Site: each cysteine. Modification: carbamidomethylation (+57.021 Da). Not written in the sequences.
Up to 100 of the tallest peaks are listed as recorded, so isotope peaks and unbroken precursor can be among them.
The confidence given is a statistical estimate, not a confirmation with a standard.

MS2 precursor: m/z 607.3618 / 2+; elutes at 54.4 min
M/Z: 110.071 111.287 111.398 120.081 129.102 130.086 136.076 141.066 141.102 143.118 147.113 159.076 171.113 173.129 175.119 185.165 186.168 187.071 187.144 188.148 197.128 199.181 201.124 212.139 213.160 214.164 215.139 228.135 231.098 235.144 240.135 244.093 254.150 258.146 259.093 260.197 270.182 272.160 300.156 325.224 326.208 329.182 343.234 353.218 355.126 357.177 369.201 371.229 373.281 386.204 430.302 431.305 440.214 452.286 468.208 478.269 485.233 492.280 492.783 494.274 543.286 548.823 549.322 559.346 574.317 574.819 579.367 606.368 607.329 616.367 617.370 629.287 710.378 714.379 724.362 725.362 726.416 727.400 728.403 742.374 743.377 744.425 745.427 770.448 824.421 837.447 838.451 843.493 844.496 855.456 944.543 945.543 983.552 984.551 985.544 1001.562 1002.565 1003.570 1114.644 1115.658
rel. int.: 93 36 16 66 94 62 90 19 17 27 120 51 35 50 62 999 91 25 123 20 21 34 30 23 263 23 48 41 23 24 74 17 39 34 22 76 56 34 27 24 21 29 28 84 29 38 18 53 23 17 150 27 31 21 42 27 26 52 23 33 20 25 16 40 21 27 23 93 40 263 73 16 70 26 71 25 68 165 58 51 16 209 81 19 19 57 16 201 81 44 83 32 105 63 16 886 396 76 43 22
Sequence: VIGTVQGEGLIK (high)
PTMs: none
Chemical formula: C54H96N14O17
Theoretical neutral mass: 1212.7078 Da
Precursor error: +1.0 ppm
Bond coverage: 11 of 11
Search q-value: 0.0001
Protein's organism: Dehalobacter restrictus
Neutral mass: 1212.709 Da
Fragment ions: [(129.10, "y1-H2O"), (130.09, "y1-NH3"), (141.07, "internal GT-H2O"), (143.12, "internal IG-CO"), (147.11, "y1"), (159.08, "internal GT"), (171.11, "internal IG"), (173.13, "internal TV-CO"), (185.17, "a2"), (186.17, "a2 M+1"), (187.07, "internal GE"), (201.12, "internal TV"), (213.16, "b2"), (214.16, "b2 M+1"), (228.14, "internal VQ"), (240.14, "internal GTV-H2O"), (244.09, "internal GEG"), (254.15, "internal IGT-H2O"), (258.15, "internal GTV"), (260.20, "y2"), (270.18, "b3"), (272.16, "internal IGT"), (300.16, "internal EGL"), (329.18, "internal TVQ"), (343.23, "a4"), (353.22, "b4-H2O"), (357.18, "internal GEGL"), (371.23, "b4"), (373.28, "y3"), (386.20, "internal GTVQ"), (430.30, "y4"), (431.31, "y4 M+1"), (452.29, "b5-H2O"), (492.28, "y10-H2O++"), (492.78, "y10-H2O++ M+1"), (548.82, "y11-H2O++"), (549.32, "y11-H2O++ M+1"), (559.35, "y5"), (616.37, "y6"), (617.37, "y6 M+1"), (726.42, "y7-H2O"), (727.40, "y7-NH3"), (728.40, "y7-NH3 M+1"), (744.43, "y7"), (745.43, "y7 M+1"), (824.42, "b9-NH3"), (843.49, "y8"), (844.50, "y8 M+1"), (944.54, "y9"), (945.54, "y9 M+1"), (983.55, "y10-H2O"), (984.55, "y10-H2O M+1"), (1001.56, "y10"), (1002.57, "y10 M+1"), (1003.57, "y10 M+2"), (1114.64, "y11")]

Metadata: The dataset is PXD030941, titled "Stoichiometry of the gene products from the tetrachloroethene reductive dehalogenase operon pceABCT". The sample derives from Dehalobacter restrictus. Digest: trypsin. Fragmentation was carried out by HCD, with Orbitrap Exploris 480 as the instrument.